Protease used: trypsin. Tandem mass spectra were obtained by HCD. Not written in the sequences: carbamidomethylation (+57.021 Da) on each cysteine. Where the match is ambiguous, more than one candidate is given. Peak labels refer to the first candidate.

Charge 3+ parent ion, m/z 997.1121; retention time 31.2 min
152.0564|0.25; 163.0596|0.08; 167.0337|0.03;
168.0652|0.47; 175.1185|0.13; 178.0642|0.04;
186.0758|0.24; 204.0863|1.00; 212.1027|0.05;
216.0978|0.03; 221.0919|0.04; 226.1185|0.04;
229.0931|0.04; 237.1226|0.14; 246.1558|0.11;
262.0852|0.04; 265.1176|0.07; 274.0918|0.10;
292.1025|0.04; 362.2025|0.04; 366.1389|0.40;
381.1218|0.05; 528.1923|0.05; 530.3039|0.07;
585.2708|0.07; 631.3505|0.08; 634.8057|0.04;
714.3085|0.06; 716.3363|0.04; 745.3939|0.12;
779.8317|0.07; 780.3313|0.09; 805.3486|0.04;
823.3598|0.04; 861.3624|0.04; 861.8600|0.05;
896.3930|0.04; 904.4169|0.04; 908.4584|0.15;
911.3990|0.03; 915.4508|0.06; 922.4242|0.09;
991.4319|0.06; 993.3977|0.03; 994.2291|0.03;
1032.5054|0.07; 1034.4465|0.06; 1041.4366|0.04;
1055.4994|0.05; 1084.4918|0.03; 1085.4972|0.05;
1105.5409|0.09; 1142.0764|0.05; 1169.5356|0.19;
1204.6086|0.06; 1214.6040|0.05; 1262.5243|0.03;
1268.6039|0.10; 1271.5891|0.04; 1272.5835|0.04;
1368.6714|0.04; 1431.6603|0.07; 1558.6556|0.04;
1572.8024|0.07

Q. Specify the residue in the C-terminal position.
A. Arginine, symbol R.

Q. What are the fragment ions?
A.
175.1185	y1
246.1558	y2
530.3039	y5
631.3505	y6
745.3939	y7
908.4584	y8
1055.4994	y9
1169.5356	y10
585.2708	y10²⁺
1268.6039	y11
634.8057	y11²⁺
1431.6603	y12
716.3363	y12²⁺
1034.4465	y17²⁺
265.1176	b2
823.3598	b9
922.4242	b10
1085.4972	b11
1558.6556	b15
1105.5409	y10-CH4SO
1204.6086	y11-CH4SO
805.3486	b9-H2O
904.4169	b10-H2O
237.1226	a2
991.4319	precursor-NH3³⁺

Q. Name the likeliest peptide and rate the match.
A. TYGQGSGTAVYNNNMYVNM(ox)YNTGNIAR
Est. probability: 0.99

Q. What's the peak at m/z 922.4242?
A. The peak at m/z 922.4242 is the ion b10, which here means the first 10 residues (TYGQGSGTAV), charge 1+.

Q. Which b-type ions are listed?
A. b2, b9, b10, b11 and b15.

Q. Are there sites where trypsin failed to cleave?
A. There are none.

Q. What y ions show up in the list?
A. y1, y2, y5, y6, y7, y8, y9, y10, y11, y12 and y17.